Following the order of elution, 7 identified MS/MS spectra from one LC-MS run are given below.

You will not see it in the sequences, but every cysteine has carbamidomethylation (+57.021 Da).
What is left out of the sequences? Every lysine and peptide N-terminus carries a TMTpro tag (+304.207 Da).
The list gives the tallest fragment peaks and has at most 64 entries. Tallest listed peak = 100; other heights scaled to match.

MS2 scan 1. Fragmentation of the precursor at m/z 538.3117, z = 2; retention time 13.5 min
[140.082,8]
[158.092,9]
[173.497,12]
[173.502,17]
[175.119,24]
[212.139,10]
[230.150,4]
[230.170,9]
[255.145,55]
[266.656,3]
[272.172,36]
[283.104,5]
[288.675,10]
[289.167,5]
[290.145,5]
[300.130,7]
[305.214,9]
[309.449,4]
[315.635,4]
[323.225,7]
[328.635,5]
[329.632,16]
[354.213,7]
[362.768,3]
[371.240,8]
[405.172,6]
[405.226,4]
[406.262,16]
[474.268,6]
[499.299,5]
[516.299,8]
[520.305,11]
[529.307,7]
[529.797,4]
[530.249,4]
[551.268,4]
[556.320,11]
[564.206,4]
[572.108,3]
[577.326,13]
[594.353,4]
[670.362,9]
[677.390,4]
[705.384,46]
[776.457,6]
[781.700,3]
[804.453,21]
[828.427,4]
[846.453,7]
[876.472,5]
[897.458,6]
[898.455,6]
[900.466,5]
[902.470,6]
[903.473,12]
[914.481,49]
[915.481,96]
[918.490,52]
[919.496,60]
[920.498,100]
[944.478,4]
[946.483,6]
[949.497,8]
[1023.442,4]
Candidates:
- TNGQVPR (99%)
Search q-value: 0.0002 | Observed mass: 1074.609 Da
Peak annotations:
m/z 255.145: y2-NH3
m/z 705.384: b4
m/z 272.172: y2
m/z 175.119: y1
m/z 804.453: b5
m/z 406.262: b1
m/z 577.326: b3
m/z 520.305: b2
m/z 556.320: y5
m/z 305.214: intact tag
m/z 158.092: y1-NH3
m/z 670.362: y6
m/z 371.240: y3
m/z 300.130: internal-NGQ
m/z 529.307: parent-H2O 2+
m/z 354.213: y3-NH3
m/z 776.457: a5
m/z 499.299: y4
m/z 677.390: a4
m/z 529.797: parent-NH3 2+

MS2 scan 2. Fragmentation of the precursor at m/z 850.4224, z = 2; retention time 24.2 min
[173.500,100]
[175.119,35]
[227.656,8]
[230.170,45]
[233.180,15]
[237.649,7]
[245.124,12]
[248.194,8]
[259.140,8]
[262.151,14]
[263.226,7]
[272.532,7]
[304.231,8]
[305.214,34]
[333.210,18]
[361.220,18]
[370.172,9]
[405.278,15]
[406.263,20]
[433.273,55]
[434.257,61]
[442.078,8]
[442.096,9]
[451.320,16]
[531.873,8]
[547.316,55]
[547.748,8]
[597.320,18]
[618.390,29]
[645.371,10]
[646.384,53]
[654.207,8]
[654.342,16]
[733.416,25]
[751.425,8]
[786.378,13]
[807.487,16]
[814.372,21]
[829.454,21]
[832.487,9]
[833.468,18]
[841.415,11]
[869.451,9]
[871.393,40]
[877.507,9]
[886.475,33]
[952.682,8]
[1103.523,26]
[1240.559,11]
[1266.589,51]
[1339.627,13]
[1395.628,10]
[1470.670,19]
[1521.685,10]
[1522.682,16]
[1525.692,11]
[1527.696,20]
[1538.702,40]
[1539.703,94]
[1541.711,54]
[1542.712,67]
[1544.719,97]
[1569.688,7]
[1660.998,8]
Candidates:
- EYGCGPSGQVVSR (99%)
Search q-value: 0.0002 | Observed mass: 1698.830 Da
Peak annotations:
m/z 434.257: b1
m/z 1266.589: y12
m/z 871.393: b5
m/z 175.119: y1
m/z 305.214: intact tag
m/z 886.475: y9
m/z 1103.523: y11
m/z 829.454: y8
m/z 814.372: b4
m/z 406.263: a1
m/z 361.220: y3
m/z 597.320: b2
m/z 654.342: b3
m/z 262.151: y2
m/z 786.378: a4
m/z 1339.627: b10
m/z 245.124: y2-NH3
m/z 1240.559: b9
m/z 841.415: parent-H2O 2+
m/z 645.371: y6
m/z 370.172: internal-PSGQ
m/z 869.451: y9-NH3

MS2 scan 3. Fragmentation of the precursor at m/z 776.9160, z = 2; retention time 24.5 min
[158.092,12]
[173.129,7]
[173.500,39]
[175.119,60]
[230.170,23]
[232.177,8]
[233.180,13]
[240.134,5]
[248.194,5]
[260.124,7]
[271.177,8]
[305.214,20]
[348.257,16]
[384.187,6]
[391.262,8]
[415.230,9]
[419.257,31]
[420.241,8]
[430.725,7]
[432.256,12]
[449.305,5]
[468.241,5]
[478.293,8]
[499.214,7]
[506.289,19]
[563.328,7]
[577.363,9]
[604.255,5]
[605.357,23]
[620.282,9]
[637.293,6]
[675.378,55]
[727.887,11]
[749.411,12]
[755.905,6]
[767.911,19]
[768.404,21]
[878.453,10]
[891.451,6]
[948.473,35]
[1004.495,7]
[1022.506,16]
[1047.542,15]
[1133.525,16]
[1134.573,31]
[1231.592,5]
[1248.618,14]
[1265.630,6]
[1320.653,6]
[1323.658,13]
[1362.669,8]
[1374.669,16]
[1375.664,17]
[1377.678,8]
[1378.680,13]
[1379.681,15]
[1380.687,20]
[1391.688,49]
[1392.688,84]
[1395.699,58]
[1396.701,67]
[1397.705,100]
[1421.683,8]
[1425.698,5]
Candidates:
- NSVGSEGSVGSIR (99%)
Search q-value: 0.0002 | Observed mass: 1551.817 Da
Peak annotations:
m/z 175.119: y1
m/z 675.378: y7
m/z 948.473: y10
m/z 1134.573: y12
m/z 419.257: b1
m/z 605.357: b3
m/z 768.404: parent-NH3 2+
m/z 305.214: intact tag
m/z 506.289: b2
m/z 767.911: parent-H2O 2+
m/z 1022.506: b8
m/z 1047.542: y11
m/z 432.256: y4
m/z 158.092: y1-NH3
m/z 749.411: b5
m/z 878.453: b6
m/z 415.230: y4-NH3
m/z 577.363: a3
m/z 478.293: a2
m/z 391.262: a1
m/z 271.177: y2-NH3
m/z 1004.495: b8-H2O
m/z 1265.630: b11
m/z 891.451: y9

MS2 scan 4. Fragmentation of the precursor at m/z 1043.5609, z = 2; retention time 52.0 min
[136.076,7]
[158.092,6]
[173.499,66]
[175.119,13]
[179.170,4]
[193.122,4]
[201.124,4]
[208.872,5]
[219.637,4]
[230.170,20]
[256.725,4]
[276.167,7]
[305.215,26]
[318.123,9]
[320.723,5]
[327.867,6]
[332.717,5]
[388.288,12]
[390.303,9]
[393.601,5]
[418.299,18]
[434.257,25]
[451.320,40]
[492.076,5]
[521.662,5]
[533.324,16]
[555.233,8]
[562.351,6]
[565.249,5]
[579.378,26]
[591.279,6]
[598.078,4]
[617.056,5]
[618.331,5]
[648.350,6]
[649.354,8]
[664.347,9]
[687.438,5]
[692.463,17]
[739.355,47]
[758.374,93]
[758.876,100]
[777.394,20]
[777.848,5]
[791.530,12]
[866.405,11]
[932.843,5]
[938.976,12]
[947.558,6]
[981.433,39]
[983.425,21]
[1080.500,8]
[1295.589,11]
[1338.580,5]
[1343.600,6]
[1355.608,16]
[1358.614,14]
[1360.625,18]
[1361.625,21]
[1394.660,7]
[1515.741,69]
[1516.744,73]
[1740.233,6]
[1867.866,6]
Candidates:
- ETESDDVTNVIQK (99%)
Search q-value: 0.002 | Observed mass: 2085.107 Da
Peak annotations:
m/z 451.320: y1
m/z 981.433: b6
m/z 579.378: y2
m/z 305.215: intact tag
m/z 434.257: b1
m/z 692.463: y3
m/z 791.530: y4
m/z 866.405: b5
m/z 1295.589: b9
m/z 664.347: b3
m/z 1080.500: b7
m/z 1394.660: b10
m/z 562.351: y2-NH3

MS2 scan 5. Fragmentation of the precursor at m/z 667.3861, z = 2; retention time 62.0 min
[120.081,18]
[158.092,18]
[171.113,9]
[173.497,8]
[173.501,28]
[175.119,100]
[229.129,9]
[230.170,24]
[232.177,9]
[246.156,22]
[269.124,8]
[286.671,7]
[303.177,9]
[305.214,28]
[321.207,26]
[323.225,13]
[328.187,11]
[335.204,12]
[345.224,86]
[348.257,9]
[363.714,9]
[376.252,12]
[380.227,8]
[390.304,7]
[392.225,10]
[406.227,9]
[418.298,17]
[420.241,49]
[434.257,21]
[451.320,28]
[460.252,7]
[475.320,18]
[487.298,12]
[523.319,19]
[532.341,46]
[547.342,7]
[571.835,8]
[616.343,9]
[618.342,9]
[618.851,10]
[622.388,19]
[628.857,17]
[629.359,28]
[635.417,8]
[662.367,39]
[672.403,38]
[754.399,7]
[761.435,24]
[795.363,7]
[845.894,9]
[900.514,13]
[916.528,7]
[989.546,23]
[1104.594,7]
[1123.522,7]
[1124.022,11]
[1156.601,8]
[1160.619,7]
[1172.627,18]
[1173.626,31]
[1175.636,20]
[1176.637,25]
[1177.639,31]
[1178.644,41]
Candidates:
- EIDVIDVAR (99%)
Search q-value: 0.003 | Observed mass: 1332.758 Da
Peak annotations:
m/z 175.119: y1
m/z 345.224: y3
m/z 662.367: b3
m/z 672.403: y6
m/z 305.214: intact tag
m/z 761.435: b4
m/z 989.546: b6
m/z 246.156: y2
m/z 434.257: b1
m/z 158.092: y1-NH3
m/z 900.514: y8
m/z 328.187: internal-IDV
m/z 229.129: y2-NH3
m/z 547.342: b2
m/z 460.252: y4

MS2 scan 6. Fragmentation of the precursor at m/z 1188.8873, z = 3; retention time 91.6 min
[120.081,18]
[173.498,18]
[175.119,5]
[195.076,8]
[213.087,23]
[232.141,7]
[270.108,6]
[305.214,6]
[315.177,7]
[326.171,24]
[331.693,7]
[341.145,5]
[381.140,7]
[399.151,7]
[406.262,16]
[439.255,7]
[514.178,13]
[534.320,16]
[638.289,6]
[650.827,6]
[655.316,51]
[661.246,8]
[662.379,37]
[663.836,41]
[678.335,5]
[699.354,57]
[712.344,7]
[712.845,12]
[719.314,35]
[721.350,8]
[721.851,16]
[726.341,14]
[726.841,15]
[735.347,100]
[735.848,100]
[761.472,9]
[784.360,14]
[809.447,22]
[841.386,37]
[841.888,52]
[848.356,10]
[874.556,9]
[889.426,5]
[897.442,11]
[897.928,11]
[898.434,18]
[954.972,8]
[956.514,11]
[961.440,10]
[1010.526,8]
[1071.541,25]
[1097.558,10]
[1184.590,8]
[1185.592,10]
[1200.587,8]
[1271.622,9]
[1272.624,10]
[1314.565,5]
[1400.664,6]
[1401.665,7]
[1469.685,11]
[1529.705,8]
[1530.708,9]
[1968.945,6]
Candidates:
- TQQFFDEM[+15.9949]ADPDLLEESSSLLEPNEM[+15.9949]GR (90%)
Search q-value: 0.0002 | Observed mass: 3563.640 Da
Peak annotations:
m/z 655.316: y6-CH4SO
m/z 662.379: b3
m/z 719.314: y6
m/z 1071.541: b6
m/z 326.171: internal-PDL
m/z 809.447: b4
m/z 120.081: immonium F
m/z 534.320: b2
m/z 406.262: b1
m/z 784.360: y7-CH4SO
m/z 897.442: y8-CH4SO
m/z 1469.685: b10-CH4SO
m/z 956.514: b5
m/z 1185.592: y11-CH4SO iso1
m/z 1097.558: y10-CH4SO
m/z 848.356: y7
m/z 1272.624: y12-CH4SO iso1
m/z 961.440: y8
m/z 1271.622: y12-CH4SO
m/z 1530.708: y14-CH4SO iso1
m/z 1010.526: y9-CH4SO
m/z 1184.590: y11-CH4SO
m/z 1200.587: b7
m/z 1529.705: y14-CH4SO
m/z 399.151: internal-ADPD
m/z 315.177: y3-CH4SO
m/z 439.255: internal-PDLL
m/z 1401.665: y13-CH4SO iso1
m/z 232.141: y2
m/z 305.214: intact tag
m/z 1400.664: y13-CH4SO
m/z 175.119: y1
m/z 341.145: internal-EPN

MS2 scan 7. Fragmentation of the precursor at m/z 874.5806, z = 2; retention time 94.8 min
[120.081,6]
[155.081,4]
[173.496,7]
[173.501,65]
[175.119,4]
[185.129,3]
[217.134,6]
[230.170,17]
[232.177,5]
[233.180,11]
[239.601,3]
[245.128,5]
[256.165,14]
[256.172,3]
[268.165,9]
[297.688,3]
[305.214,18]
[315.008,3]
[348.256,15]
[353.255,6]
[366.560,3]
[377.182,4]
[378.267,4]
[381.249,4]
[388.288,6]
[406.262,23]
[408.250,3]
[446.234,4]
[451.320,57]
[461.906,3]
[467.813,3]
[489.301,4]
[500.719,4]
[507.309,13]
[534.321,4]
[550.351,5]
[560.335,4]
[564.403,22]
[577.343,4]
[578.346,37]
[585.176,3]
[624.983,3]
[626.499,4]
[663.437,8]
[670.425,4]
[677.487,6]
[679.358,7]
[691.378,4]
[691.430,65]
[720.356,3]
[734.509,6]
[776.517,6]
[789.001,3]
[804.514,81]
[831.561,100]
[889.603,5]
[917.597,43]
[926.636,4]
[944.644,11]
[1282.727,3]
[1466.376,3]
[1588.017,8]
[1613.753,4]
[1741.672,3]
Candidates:
- TTALLLPGIIK (99%)
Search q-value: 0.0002 | Observed mass: 1747.147 Da
Peak annotations:
m/z 831.561: y5
m/z 804.514: b5
m/z 691.430: b4
m/z 451.320: y1
m/z 917.597: b6
m/z 578.346: b3
m/z 406.262: b1
m/z 564.403: y2
m/z 305.214: intact tag
m/z 507.309: b2
m/z 944.644: y6
m/z 268.165: internal-LPG
m/z 663.437: y10-NH3 2+
m/z 734.509: y4
m/z 677.487: y3
m/z 776.517: a5
m/z 550.351: a3
m/z 889.603: a6
m/z 381.249: internal-LLPG
m/z 155.081: internal-PG
m/z 489.301: b2-H2O
m/z 560.335: b3-H2O
m/z 378.267: a1
m/z 185.129: internal-AL

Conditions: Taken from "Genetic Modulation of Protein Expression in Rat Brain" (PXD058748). The specimen is from Rattus norvegicus. Experimental condition: material: whole brain. Peptides were produced with trypsin as the protease. Mass spectrometer: Orbitrap Fusion. Fragmentation method: HCD.